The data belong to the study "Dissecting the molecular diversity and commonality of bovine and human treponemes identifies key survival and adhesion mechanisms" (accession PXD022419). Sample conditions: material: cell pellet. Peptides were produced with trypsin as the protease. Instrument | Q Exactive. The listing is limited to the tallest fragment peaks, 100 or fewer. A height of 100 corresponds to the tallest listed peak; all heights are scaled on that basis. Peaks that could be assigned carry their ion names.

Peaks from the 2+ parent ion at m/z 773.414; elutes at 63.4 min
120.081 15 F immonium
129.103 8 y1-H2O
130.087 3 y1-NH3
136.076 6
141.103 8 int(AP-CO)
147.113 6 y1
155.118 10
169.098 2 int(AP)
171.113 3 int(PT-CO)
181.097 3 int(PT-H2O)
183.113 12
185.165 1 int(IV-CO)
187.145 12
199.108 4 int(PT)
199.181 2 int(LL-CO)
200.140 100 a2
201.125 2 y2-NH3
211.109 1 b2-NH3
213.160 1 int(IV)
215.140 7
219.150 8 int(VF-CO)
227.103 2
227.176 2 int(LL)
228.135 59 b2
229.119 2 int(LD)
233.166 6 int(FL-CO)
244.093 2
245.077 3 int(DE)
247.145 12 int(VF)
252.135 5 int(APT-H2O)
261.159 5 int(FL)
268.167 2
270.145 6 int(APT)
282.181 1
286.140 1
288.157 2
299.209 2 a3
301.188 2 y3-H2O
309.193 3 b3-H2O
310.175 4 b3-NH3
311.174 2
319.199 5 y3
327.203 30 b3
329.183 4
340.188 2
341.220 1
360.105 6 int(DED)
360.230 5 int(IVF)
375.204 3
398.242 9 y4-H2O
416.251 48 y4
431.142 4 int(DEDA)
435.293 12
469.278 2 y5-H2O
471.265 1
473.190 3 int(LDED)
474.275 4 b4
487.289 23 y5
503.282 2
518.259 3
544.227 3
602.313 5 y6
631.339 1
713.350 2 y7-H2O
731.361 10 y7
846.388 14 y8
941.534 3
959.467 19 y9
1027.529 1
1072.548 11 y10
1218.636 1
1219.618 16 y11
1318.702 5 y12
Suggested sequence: NIVFLLDEDAPTAK
P(correct): 0.99
Modifications: none
Monoisotopic mass: 1544.8086 Da
Matched intensity: 84%
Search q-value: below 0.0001
Neutral mass: 1544.813 Da
Order not fixed by the main ion series: N1-I2, T12-A13